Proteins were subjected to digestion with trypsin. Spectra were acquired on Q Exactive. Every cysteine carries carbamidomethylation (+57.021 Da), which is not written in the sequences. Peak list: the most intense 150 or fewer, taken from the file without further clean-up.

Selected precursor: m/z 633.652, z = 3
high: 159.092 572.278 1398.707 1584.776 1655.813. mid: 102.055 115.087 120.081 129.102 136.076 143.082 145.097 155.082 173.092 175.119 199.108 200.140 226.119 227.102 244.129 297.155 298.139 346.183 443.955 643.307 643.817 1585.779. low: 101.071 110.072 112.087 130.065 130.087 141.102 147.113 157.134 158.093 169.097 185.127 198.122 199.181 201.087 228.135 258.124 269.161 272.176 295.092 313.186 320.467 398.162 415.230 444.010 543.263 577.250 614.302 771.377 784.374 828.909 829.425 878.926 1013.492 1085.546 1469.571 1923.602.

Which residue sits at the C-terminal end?
Arginine, i.e. R.

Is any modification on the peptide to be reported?
No reportable modification.

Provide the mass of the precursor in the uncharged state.
Take the m/z, subtract 1.00728, multiply what remains by 3, and you get 1897.934 Da.

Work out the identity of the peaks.
175.119  y1
346.183  y3
572.278  y5
643.307  y11^2
1398.707  y12
1584.776  y13
1655.813  y14
878.926  y15^2
143.082  b2
244.129  b3
1085.546  b10
158.093  y1-NH3
784.374  y13-NH3^2
226.119  b3-H2O
297.155  b4-H2O
115.087  a2
145.097  int. AT-CO
155.082  int. AT-H2O
157.134  int. LA-CO
173.092  int. AT
185.127  int. LA
199.108  int. EP-CO
201.087  int. AE
227.102  int. EP
258.124  int. AW
102.055  imm(E)
112.087  imm(R-NH3)
159.092  imm(W)
1585.779  y13 M+1

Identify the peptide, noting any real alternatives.
AATAWLAERDIEPENGR, high

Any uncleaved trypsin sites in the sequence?
After R9; 1 in total.

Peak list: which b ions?
b2, b3 and b10.